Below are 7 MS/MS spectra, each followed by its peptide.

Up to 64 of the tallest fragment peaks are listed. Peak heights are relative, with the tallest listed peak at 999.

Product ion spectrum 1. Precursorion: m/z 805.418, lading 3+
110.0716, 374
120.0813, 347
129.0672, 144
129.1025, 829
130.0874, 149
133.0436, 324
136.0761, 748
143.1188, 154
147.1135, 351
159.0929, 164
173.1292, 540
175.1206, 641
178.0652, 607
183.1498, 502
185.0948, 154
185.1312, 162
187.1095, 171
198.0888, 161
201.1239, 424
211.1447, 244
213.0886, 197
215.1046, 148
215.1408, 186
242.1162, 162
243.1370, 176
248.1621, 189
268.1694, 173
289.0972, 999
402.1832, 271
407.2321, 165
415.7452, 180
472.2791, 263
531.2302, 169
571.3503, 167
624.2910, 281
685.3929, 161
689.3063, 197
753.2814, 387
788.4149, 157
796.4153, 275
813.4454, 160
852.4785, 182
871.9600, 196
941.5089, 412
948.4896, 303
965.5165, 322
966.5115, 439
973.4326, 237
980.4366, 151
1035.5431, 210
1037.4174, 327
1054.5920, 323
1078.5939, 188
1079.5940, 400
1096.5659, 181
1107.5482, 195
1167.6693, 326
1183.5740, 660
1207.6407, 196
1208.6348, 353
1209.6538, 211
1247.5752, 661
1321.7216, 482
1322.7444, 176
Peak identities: 175.12 (y1), 407.23 (b7^2), 571.35 (b5), 624.29 (y11^2), 685.39 (b6), 753.28 (y6), 796.42 (b7-17), 813.45 (b7), 941.51 (b8), 973.43 (y9-64), 1037.42 (y9), 1054.59 (b9), 1167.67 (b10), 1183.57 (y11-64), 1247.58 (y11)
Matches: {"KIESINQQLLPLGNISDNM(+15.99)DR": "90%"}

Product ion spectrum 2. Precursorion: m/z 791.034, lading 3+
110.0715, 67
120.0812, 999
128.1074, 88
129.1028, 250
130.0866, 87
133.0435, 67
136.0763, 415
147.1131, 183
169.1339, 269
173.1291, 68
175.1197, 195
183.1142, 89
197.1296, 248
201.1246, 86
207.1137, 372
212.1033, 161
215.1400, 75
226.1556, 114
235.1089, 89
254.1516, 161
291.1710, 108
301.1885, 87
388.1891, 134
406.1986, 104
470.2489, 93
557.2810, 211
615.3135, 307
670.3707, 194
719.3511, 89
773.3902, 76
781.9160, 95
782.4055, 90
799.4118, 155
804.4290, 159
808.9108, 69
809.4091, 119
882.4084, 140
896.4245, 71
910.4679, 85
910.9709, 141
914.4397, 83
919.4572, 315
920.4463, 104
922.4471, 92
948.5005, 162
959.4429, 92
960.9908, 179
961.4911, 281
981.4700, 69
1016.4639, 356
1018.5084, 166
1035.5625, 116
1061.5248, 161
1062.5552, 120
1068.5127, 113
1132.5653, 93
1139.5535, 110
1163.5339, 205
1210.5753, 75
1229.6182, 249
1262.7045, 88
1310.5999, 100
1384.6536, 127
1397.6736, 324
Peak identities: 110.07 (immonium H), 120.08 (immonium F), 133.04 (immonium C(cam)), 169.13 (a2), 175.12 (y1), 197.13 (b2), 470.25 (y4), 557.28 (y5), 670.37 (y6), 799.41 (y7), 896.42 (b9-18), 914.44 (b9), 959.44 (y8), 1016.46 (y9), 1163.53 (y10), 1310.60 (y11)
Matches: {"VPAPVTM(+15.99)DSFFFGC(+57.02)ELSGHTR": "99%"}

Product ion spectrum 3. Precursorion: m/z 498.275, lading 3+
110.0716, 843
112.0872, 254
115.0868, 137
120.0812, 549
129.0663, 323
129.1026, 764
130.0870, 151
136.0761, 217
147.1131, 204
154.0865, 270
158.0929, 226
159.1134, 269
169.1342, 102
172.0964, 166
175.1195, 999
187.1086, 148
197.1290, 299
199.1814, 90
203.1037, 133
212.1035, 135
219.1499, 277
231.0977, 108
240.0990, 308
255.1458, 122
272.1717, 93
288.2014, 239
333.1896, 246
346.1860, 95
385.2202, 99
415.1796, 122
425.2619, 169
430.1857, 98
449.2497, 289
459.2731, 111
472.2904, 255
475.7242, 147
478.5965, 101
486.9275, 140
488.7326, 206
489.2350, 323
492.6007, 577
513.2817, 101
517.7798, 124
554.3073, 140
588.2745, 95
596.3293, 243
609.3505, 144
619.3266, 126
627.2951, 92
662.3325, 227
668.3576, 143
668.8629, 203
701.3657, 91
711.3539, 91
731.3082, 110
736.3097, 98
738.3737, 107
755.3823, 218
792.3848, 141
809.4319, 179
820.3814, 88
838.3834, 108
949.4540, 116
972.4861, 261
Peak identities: 110.07 (immonium H), 112.09 (immonium R-17), 158.09 (y1-17), 175.12 (y1), 346.19 (y3), 385.22 (b3), 449.25 (b7^2), 459.27 (y4), 492.60 (prec-17^3), 513.28 (b4), 517.78 (b8^2), 596.33 (y5), 619.33 (y10^2), 668.86 (y11^2), 711.35 (y6)
Matches: {"RVEQIRDHINGR": "99%"}

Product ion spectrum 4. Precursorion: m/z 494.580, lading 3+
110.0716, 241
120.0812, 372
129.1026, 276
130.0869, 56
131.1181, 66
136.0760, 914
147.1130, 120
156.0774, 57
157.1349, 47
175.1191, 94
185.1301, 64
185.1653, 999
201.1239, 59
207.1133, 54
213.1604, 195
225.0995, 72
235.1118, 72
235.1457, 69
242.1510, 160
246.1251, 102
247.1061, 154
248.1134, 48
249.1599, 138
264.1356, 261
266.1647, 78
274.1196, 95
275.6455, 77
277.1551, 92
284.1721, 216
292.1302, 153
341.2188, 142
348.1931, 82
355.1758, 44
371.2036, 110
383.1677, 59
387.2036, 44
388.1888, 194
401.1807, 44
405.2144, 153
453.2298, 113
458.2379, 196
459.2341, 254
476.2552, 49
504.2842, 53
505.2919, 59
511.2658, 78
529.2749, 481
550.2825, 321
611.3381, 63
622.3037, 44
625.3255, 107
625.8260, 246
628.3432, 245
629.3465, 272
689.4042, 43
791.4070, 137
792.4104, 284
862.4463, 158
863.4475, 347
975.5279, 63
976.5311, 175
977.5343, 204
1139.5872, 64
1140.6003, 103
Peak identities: 120.08 (immonium F), 175.12 (y1), 275.65 (y4^2), 453.23 (y3), 550.28 (y4)
Matches: {"VKDVNDNFPMFR": "90%"}

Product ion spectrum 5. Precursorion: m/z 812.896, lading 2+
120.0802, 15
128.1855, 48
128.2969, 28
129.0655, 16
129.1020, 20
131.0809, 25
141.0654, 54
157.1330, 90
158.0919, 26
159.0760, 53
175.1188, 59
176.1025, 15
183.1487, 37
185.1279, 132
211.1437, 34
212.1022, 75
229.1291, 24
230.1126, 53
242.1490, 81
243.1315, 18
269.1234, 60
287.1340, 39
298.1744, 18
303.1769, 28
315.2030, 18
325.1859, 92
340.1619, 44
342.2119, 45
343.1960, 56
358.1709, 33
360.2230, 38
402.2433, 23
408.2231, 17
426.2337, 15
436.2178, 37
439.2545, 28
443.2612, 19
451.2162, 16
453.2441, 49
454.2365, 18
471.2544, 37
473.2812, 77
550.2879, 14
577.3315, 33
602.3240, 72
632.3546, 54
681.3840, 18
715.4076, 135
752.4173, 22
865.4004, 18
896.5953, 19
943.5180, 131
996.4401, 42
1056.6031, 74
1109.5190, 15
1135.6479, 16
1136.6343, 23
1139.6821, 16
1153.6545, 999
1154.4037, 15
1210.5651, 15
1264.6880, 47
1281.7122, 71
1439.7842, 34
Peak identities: 120.08 (immonium F), 157.13 (a2), 158.09 (y1-17), 175.12 (y1), 185.13 (b2), 287.13 (y2-17), 471.25 (y4-17), 865.40 (y7), 996.44 (y8), 1109.52 (y9), 1210.57 (y10)
Matches: {"ALTETIMFDDAIER": "90%"}

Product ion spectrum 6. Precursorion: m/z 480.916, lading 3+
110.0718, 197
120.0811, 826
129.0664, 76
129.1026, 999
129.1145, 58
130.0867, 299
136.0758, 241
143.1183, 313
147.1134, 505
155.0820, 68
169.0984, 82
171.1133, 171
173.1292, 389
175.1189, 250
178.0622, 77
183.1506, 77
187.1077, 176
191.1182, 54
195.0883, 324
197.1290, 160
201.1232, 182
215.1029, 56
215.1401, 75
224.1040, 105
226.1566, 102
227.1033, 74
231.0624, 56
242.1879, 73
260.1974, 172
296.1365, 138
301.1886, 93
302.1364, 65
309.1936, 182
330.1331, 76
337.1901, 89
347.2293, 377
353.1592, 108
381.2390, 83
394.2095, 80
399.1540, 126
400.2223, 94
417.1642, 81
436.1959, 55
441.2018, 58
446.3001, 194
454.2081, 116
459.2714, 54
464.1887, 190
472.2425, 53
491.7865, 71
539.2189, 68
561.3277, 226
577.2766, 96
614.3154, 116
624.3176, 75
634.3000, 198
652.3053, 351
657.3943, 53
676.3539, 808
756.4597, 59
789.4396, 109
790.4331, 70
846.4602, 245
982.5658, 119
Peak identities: 110.07 (immonium H), 129.10 (y1-18), 130.09 (y1-17), 143.12 (int IG-28), 147.11 (y1), 169.10 (int VS-18), 171.11 (int IG), 173.13 (int SL-28), 187.11 (int VS), 195.09 (b2), 201.12 (int SL), 215.10 (int DV), 215.14 (y4-17^2), 231.06 (int DD), 242.19 (y2-18), 260.20 (y2), 296.14 (b3), 302.14 (int DVS), 330.13 (int DDV), 347.23 (y3), 353.16 (b4), 417.16 (int DDVS), 446.30 (y4), 464.19 (b5-18), 561.33 (y5), 577.28 (b6-18), 634.30 (b7-18), 652.31 (b7), 676.35 (y6), 789.44 (y7), 846.46 (y8)
Matches: {"GHTGEIGLDDVSLK": "99%"}

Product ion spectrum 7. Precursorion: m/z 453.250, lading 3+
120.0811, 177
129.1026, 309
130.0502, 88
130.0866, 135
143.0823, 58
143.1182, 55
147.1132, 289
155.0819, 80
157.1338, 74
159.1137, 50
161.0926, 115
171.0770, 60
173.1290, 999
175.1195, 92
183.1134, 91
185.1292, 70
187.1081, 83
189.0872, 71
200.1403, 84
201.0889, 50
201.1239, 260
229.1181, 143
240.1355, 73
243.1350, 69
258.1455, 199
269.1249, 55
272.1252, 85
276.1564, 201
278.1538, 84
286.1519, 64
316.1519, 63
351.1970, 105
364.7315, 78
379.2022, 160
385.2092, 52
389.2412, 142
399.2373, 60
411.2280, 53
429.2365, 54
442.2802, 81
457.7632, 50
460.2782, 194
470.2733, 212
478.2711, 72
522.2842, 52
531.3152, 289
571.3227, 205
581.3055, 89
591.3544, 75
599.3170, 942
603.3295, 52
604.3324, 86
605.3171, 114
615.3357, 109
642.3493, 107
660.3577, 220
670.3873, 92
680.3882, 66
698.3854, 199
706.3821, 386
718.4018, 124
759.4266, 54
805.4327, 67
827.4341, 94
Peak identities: 129.10 (y1-18), 130.09 (y1-17), 147.11 (y1), 258.15 (y2-18), 269.12 (b2-17), 272.13 (int EAA), 276.16 (y2), 286.15 (b2), 385.21 (int EAAL), 389.24 (y3), 399.24 (b3), 442.28 (a4), 460.28 (y4), 470.27 (b4), 531.32 (y5), 571.32 (a5), 581.31 (b5-18), 599.32 (b5), 642.35 (y6-18), 660.36 (y6), 670.39 (a6), 698.39 (b6), 759.43 (y7), 827.43 (b7)
Matches: {"ERLAEVEAALEK": "99%"}

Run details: Sample: Homo sapiens. The study asks how the expression level of the dominant keratin 14 R125P mutation, which causes epidermolysis bullosa simplex, reshapes the adhesome and matrisome. Integrin adhesion complexes were isolated from isogenic human keratinocyte lines expressing defined ratios of wild-type and mutant K14 and quantified by label-free spectral-count proteomics. Sample conditions: material: integrin adhesion complexes from keratinocytes; time: 72 h culture; extract: DTBP-crosslinked integrin adhesion complex isolation, in-gel trypsin digestion. Protease: trypsin. Mass spectrometer: Q Exactive HF.